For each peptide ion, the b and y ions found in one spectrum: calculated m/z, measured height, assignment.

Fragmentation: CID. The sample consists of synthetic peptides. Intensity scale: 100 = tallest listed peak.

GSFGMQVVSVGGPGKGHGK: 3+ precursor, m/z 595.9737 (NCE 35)
171.1002	1	y3(2+)
204.1343	1	y2
292.1292	1	b3
292.1692	1	y6(2+)
340.6956	1	y7(2+)
349.1506	3	b4
369.2063	3	y8(2+)
397.7170	3	y9(2+)
398.2146	3	y4
447.2512	4	y10(2+)
480.1911	6	b5
490.7672	9	y11(2+)
526.3096	1	y5
540.3015	8	y12(2+)
583.3311	1	y6
589.8356	20	y13(2+)
608.2497	1	b6
653.8649	22	y14(2+)
680.3839	1	y7
694.8532	1	b15(2+)
707.3181	2	b7
719.3852	27	y15(2+)
723.3639	1	b16(2+)
737.4053	1	y8
747.8959	100	y16(2+)
791.8934	1	b17(2+)
794.4268	1	y9
806.3865	8	b8
820.4041	1	b18(2+)
821.4301	46	y17(2+)
864.9462	1	y18(2+)
893.4186	1	b9
893.4952	1	y10
980.5272	1	y11
992.4870	1	b10
1049.5084	1	b11
1106.5299	1	b12

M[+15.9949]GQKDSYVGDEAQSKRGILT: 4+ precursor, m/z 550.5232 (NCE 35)
205.0641	1	b2
229.8219	1	y6(3+)
231.1125	1	b4(2+)
233.1496	1	y2
280.1818	1	y5(2+)
288.6259	1	b5(2+)
301.5188	1	y8(3+)
325.1978	1	y9(3+)
332.1420	2	b6(2+)
333.1227	1	b3
344.2292	1	y6(2+)
346.2336	1	y3
368.2120	1	y10(3+)
387.7452	1	y7(2+)
403.2551	1	y4
406.5543	1	y11(3+)
413.6736	9	b7(2+)
425.5615	2	y12(3+)
451.7745	1	y8(2+)
461.2177	1	b4
463.2078	15	b8(2+)
487.2931	4	y9(2+)
491.7186	2	b9(2+)
512.9387	3	y14(3+)
541.9494	5	y15(3+)
559.3562	1	y5
576.2446	2	b5
580.2917	1	y16(3+)
599.6126	1	b16(3+)
609.3279	9	y11(2+)
613.7534	1	b11(2+)
622.9901	2	y17(3+)
637.8386	100	y12(2+)
649.2719	1	b12(2+)
656.3145	2	b18(3+)
663.2767	6	b6
665.6762	3	y18(3+)
687.3728	61	y13(2+)
687.4512	61	y6
694.0091	6	b19(3+)
713.3012	1	b13(2+)
756.8172	1	b14(2+)
768.9045	6	y14(2+)
774.4832	1	y7
812.4205	1	y15(2+)
826.3400	25	b7
869.9340	1	y16(2+)
902.5418	1	y8
925.4084	1	b8
927.4260	1	b17(2+)
973.5789	1	y9
982.4299	1	b9
1026.5215	1	y19(2+)
1040.5100	1	b19(2+)
1097.4568	1	b10
1297.5365	1	b12

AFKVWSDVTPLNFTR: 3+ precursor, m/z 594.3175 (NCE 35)
175.1190	1	y1
212.1212	1	y3(2+)
219.1128	1	b2
269.1426	1	y4(2+)
276.1666	2	y2
347.2078	3	b3
360.1974	1	b6(2+)
374.2110	100	y6(2+)
417.7109	2	b7(2+)
423.2350	4	y3
424.7349	32	y7(2+)
446.2762	2	b4
467.2451	11	b8(2+)
474.2691	2	y8(2+)
517.7689	81	b9(2+)
531.7825	1	y9(2+)
537.2780	19	y4
566.2953	5	b10(2+)
575.2986	9	y10(2+)
622.8373	8	b11(2+)
632.3555	6	b5
650.3621	9	y5
668.3383	1	y11(2+)
679.8588	3	b12(2+)
717.8724	3	y12(2+)
719.3875	4	b6
747.4148	99	y6
753.3930	4	b13(2+)
781.9199	3	y13(2+)
803.9169	2	b14(2+)
834.4145	7	b7
848.4625	18	y7
855.4541	1	y14(2+)
933.4828	20	b8
947.5309	1	y8
1034.5305	35	b9
1062.5579	1	y9
1131.5834	1	b10
1149.5898	1	y10
1244.6674	1	b11

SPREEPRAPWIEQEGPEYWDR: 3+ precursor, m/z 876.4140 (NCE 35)
290.1459	1	y2
300.1428	1	b5(2+)
320.1479	1	y4(2+)
341.1932	1	b3
426.7198	4	b7(2+)
433.1956	1	y6(2+)
461.7063	1	y7(2+)
462.2383	1	b8(2+)
470.2358	4	b4
476.2252	2	y3
526.2276	1	y8(2+)
590.2569	1	y9(2+)
599.2784	30	b5
603.8044	2	b10(2+)
639.2885	13	y4
660.3464	3	b11(2+)
696.3311	1	b6
711.3203	2	y11(2+)
724.8677	16	b12(2+)
768.3311	1	y5
788.8970	5	b13(2+)
804.3599	1	y12(2+)
852.4323	1	b7
853.4183	19	b14(2+)
865.3839	4	y6
881.9290	1	b15(2+)
888.4048	1	y14(2+)
922.4053	26	y7
923.4694	12	b8
930.4554	1	b16(2+)
966.4554	1	y15(2+)
994.9767	26	b17(2+)
1014.9818	100	y16(2+)
1020.5221	1	b9
1051.4480	5	y8
1076.5083	8	b18(2+)
1079.5031	4	y17(2+)
1144.0244	3	y18(2+)
1169.5480	4	b19(2+)
1179.5065	8	y9
1206.6014	1	b10
1227.0615	47	b20(2+)
1270.6013	1	y20(2+)
1308.5491	4	y10
1319.6855	1	b11
1421.6332	2	y11
1448.7281	1	b12
1576.7866	1	b13
1607.7125	1	y12
1704.7653	2	y13
1705.8292	2	b14
1762.8507	1	b15
1775.8024	2	y14

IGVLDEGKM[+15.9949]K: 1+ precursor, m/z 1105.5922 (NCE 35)
383.2653	1	b4
422.2432	4	y3
479.2646	30	y4
498.2922	5	b5
608.3073	53	y5
627.3348	12	b6
684.3563	14	b7
723.3342	20	y6
812.4512	100	b8
836.4182	17	y7
935.4866	8	y8
959.4866	43	b9
992.5081	5	y9

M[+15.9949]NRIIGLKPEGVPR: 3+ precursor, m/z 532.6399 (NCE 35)
175.1190	1	y1
186.1237	1	y3(2+)
209.5970	1	b3(2+)
262.0856	1	b2
266.1390	1	b4(2+)
272.1717	4	y2
279.1557	1	y5(2+)
322.6811	1	b5(2+)
327.6821	44	y6(2+)
351.1918	1	b6(2+)
371.2401	1	y3
391.7296	6	y7(2+)
407.7338	1	b7(2+)
418.1867	2	b3
428.2616	20	y4
448.2716	1	y8(2+)
471.7813	2	b8(2+)
476.7823	2	y9(2+)
520.3077	3	b9(2+)
533.3244	1	y10(2+)
557.3042	9	y5
584.8290	2	b10(2+)
589.8664	1	y11(2+)
613.3397	1	b11(2+)
644.3549	9	b5
654.3569	100	y6
662.8739	1	b12(2+)
667.9170	1	y12(2+)
701.3763	7	b6
711.4003	1	b13(2+)
724.9384	1	y13(2+)
782.4519	2	y7
814.4604	49	b7
895.5359	1	y8
942.5554	17	b8
952.5574	1	y9
1039.6082	1	b9

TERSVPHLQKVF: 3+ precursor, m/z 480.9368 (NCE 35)
166.0863	51	y1
194.1030	1	b3(2+)
197.1284	1	y3(2+)
231.0975	4	b2
261.1577	4	y4(2+)
265.1547	10	y2
287.1532	3	b5(2+)
317.6998	3	y5(2+)
335.6796	8	b6(2+)
386.2292	7	y6(2+)
387.1987	7	b3
393.2496	9	y3
404.2090	77	b7(2+)
434.7556	23	y7(2+)
460.7511	48	b8(2+)
484.2898	1	y8(2+)
521.3082	14	y4
524.7803	19	b9(2+)
527.8058	6	y9(2+)
573.2991	28	b5
588.8278	85	b10(2+)
634.3923	24	y5
638.3621	100	b11(2+)
670.3519	5	b6
670.3777	5	y11(2+)
771.4512	4	y6
807.4108	6	b7
868.5040	1	y7
920.4948	5	b8
1048.5535	1	b9
1176.6484	1	b10

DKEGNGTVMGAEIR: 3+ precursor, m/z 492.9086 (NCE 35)
175.1190	8	y1
187.0895	2	b3(2+)
209.1264	1	y3(2+)
244.1292	6	b2
273.1557	5	y5(2+)
288.2030	16	y2
301.1324	1	b6(2+)
338.6760	56	y6(2+)
351.6563	5	b7(2+)
373.1718	2	b3
388.2102	28	y7(2+)
401.1905	33	b8(2+)
417.2456	16	y3
430.1932	5	b4
438.7340	2	y8(2+)
466.7108	38	b9(2+)
467.2448	24	y9(2+)
488.2827	1	y4
524.2662	3	y10(2+)
530.7401	7	b11(2+)
544.2361	5	b5
545.3042	100	y5
552.7770	4	y11(2+)
595.2614	6	b12(2+)
601.2576	5	b6
617.2982	11	y12(2+)
676.3447	59	y6
681.3457	2	y13(2+)
702.3053	14	b7
775.4131	7	y7
801.3737	29	b8
876.4608	1	y8
932.4142	3	b9
933.4822	1	y9
989.4357	1	b10
1060.4728	1	b11
1189.5154	1	b12

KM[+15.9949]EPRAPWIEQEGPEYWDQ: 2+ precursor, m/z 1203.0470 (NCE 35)
405.1802	1	b3
448.1827	1	y3
502.2330	1	b4
563.2973	1	b9(2+)
611.2460	3	y4
627.8186	1	b10(2+)
658.3341	2	b5
729.3712	2	b6
740.2886	1	y5
756.3692	1	b12(2+)
784.8799	1	b13(2+)
826.4240	1	b7
833.4063	2	b14(2+)
837.3414	5	y6
894.3629	13	y7
897.9276	6	b15(2+)
952.4341	1	y15(2+)
979.4593	16	b16(2+)
1000.9605	6	y16(2+)
1012.5033	3	b8
1023.4054	3	y8
1065.4818	3	y17(2+)
1072.4989	21	b17(2+)
1125.5874	7	b9
1130.0125	100	b18(2+)
1138.9995	8	y18(2+)
1151.4640	5	y9
1254.6300	8	b10
1280.5066	2	y10
1382.6885	4	b11
1393.5907	2	y11
1511.7311	14	b12
1568.7526	4	b13
1579.6699	1	y12
1665.8053	1	b14
1676.7228	3	y13
1747.7599	1	y14
1794.8479	4	b15
1903.8610	1	y15
1957.9113	1	b16

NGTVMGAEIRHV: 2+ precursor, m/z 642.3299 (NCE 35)
255.1452	11	y2
273.1194	4	b3
362.7086	1	y6(2+)
372.1878	1	b4
391.2194	1	y7(2+)
411.2463	5	y3
456.7396	7	y8(2+)
503.2282	8	b5
506.2738	21	y9(2+)
515.2609	6	b10(2+)
524.3303	14	y4
556.7977	15	y10(2+)
560.2497	11	b6
583.7904	100	b11(2+)
585.3084	51	y11(2+)
631.2868	2	b7
653.3729	5	y5
724.4100	6	y6
760.3294	3	b8
781.4315	24	y7
912.4720	27	y8
1011.5404	9	y9
1029.5146	7	b10
1112.5881	3	y10
1166.5735	2	b11
1169.6095	1	y11

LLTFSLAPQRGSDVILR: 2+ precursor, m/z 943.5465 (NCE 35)
288.2030	1	y2
328.2231	2	b3
401.2871	3	y3
475.2915	1	b4
500.3555	73	y4
562.3235	3	b5
564.3322	1	b10(2+)
570.8278	4	y10(2+)
606.3464	3	y11(2+)
615.3824	7	y5
636.3589	1	b12(2+)
662.8884	2	y12(2+)
702.4145	2	y6
706.4044	1	y13(2+)
743.4066	2	b14(2+)
746.4447	1	b7
759.4359	11	y7
779.9387	5	y14(2+)
799.9487	1	b15(2+)
830.4625	7	y15(2+)
843.4974	1	b8
856.4907	1	b16(2+)
887.0045	1	y16(2+)
915.5370	2	y8
1043.5956	1	y9
1127.6571	5	b10
1140.6484	5	y10
1184.6786	2	b11
1211.6855	1	y11
1271.7107	2	b12
1324.7695	1	y12
1386.7375	100	b13
1411.8016	1	y13
1485.8060	6	b14
1598.8900	5	b15
1659.9177	1	y15
1711.9741	18	b16

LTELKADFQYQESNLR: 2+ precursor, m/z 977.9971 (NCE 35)
288.2030	1	y2
344.1816	10	b3
402.2459	3	y3
457.2657	9	b4
489.2780	18	y4
519.2542	1	y8(2+)
523.7795	1	b9(2+)
585.3607	5	b5
592.7884	1	y9(2+)
605.3112	1	b10(2+)
618.3206	16	y5
650.3018	1	y10(2+)
656.3978	19	b6
669.3405	1	b11(2+)
685.8204	1	y11(2+)
733.8618	1	b12(2+)
746.3792	23	y6
749.8679	37	y12(2+)
771.4247	29	b7
777.3777	1	b13(2+)
806.4099	60	y13(2+)
834.3992	1	b14(2+)
870.9312	20	y14(2+)
909.4424	46	y7
918.4931	14	b8
921.4550	9	y15(2+)
1037.5011	26	y8
1046.5516	12	b9
1184.5695	60	y9
1209.6150	8	b10
1299.5964	62	y10
1337.6736	6	b11
1370.6335	100	y11
1466.7162	9	b12
1498.7285	17	y12
1553.7482	2	b13
1611.8125	2	y13
1667.7911	2	b14
1740.8551	1	y14
1780.8752	3	b15